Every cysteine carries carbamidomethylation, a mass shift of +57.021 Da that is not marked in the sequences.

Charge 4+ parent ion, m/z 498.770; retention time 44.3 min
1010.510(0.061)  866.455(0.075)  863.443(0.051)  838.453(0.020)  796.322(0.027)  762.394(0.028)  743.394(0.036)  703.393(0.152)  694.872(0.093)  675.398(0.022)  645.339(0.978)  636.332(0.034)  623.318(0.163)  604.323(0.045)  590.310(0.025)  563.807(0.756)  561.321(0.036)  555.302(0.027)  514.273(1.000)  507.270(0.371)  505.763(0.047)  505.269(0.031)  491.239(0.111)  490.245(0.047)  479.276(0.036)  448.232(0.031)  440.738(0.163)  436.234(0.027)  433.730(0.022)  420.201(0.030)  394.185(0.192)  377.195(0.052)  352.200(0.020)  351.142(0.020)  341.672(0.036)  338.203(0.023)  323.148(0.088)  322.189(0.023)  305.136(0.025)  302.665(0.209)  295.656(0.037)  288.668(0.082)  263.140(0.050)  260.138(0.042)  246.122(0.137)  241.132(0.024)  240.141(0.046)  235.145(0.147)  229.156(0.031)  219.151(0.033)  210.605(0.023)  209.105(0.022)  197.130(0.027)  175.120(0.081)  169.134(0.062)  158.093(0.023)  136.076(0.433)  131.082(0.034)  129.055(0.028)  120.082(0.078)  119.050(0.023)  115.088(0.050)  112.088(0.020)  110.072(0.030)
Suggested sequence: ANHALPVYVFTRPTYSR - near certain
Calculated monoisotopic mass: 1991.0377 Da
Share of listed intensity explained: 85%
Bond coverage: 10 of 16
Protein: Hyaluronidase-2 (HYAL2, Q12891)
Protein positions: 284-300
Protein's organism: Homo sapiens
Neutral mass: 1991.051 Da
Order taken from the database: A1-H3, T11-R12, P13-S16
Interpreted peaks: imm H 110.072, imm R-NH3 112.088, imm F 120.082, imm Y 136.076, a2 158.093, int(PV-CO) 169.134, y1 175.120, int(PV) 197.130, int(HA) 209.105, int(VY-CO) 235.145, int(VY) 263.140, b6++ 302.665, b3-H2O 305.136, int(HAL) 322.189, b3 323.148, b7++ 352.200, b4 394.185, b8++ 433.730, int(NHAL) 436.234, y7++ 440.738, a5 479.276, b5-NH3 490.245, y8-H2O++ 505.269, y8-NH3++ 505.763, b5 507.270, y8++ 514.273, y9++ 563.807, b6 604.323, y5 623.318, y10-H2O++ 636.332, y10++ 645.339, a7 675.398, y11++ 694.872, b7 703.393, y12++ 743.394, y6-NH3 762.394, y7-NH3 863.443, b8 866.455, y8-NH3 1010.510

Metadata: The sample derives from Homo sapiens. Fragmentation method: HCD.